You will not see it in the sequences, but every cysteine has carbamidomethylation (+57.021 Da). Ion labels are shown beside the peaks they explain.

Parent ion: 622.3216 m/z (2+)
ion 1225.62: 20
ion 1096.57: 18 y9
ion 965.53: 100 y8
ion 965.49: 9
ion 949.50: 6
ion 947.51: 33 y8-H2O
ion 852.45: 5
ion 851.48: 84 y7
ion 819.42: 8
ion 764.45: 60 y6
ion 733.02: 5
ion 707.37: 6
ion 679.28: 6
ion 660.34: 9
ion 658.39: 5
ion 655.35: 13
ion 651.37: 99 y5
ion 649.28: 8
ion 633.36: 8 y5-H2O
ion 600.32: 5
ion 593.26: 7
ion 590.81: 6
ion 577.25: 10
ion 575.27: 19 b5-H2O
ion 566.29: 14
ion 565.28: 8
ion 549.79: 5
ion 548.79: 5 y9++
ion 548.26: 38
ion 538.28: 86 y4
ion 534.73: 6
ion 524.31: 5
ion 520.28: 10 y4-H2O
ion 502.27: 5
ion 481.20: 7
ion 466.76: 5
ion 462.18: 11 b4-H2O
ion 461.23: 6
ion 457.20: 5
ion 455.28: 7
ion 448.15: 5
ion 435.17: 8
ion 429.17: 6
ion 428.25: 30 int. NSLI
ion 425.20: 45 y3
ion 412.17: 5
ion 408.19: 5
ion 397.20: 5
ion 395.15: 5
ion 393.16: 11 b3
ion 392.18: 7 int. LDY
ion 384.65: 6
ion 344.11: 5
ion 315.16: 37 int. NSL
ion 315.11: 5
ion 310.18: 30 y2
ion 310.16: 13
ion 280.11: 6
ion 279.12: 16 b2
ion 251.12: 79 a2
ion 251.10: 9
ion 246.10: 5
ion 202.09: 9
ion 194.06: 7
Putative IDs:
  FMNSLILDYK 0.99
Mods: none | Chemical formula: C58H90N12O16S | Theoretical neutral mass: 1242.6318 Da | Bonds covered: 8 of 9 | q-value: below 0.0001 | Protein match: Regulatory protein PHO2 (PHO2, P07269) | Organism: Saccharomyces cerevisiae | Precursor neutral mass: 1242.629 Da | Residues whose order the peaks leave open: Y9-K10

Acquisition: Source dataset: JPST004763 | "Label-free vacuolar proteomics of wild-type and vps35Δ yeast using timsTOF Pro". Organism of origin: Saccharomyces cerevisiae. The sample: strain: BY4741; material: isolated vacuoles; genotype: vps35 deletion; time: stationary phase. Cleavage enzyme: trypsin. Instrument used: timsTOF Pro.